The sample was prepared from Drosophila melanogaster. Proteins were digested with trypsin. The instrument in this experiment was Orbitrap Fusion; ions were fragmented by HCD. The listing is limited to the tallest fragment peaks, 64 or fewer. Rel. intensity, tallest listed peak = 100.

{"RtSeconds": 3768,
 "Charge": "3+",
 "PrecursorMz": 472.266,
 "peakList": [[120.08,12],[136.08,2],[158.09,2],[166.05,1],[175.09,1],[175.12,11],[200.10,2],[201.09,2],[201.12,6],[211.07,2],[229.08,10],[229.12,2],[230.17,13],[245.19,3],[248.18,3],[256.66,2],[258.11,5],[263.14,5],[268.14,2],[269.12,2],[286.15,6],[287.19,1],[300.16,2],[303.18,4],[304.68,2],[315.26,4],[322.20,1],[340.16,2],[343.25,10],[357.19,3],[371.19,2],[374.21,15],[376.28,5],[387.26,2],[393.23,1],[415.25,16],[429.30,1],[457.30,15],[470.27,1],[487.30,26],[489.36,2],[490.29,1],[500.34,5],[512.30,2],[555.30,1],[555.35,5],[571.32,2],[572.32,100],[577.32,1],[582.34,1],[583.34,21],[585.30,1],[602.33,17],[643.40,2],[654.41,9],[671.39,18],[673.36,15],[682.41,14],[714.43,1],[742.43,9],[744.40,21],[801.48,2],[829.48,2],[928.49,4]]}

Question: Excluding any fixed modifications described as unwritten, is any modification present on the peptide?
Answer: Reportable modification: yes; a TMT 6/10/11-plex tag on the N-terminus.

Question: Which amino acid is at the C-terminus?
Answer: R (arginine).

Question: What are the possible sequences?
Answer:
* (+229.16)-LNDVAADLAQR, probability 99%

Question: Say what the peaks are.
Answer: 158.09 y1-NH3, 175.12 y1, 200.10 int(AQ), 201.12 int(DL-CO), 229.12 int(DL), 230.17 intact tag, 258.11 int(AAD), 286.15 y2-NH3, 300.16 int(ADL), 303.18 y2, 315.26 a1, 343.25 b1, 357.19 y3-NH3, 371.19 int(AADL), 374.21 y3, 429.30 a2, 457.30 b2, 470.27 y4-NH3, 487.30 y4, 555.30 b3-NH3, 572.32 b3, 585.30 y5-NH3, 602.33 y5, 643.40 a4, 671.39 b4, 673.36 y6, 714.43 a5, 742.43 b5, 744.40 y7, 928.49 b7

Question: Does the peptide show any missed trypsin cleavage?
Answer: Missed sites: 0.

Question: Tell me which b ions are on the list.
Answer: b1, b2, b3, b4, b5 and b7.

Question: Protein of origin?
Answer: FI04003p (CG1371-RA, B9EQR0), residues 1154 to 1164; number of other genes with the same peptide: 2.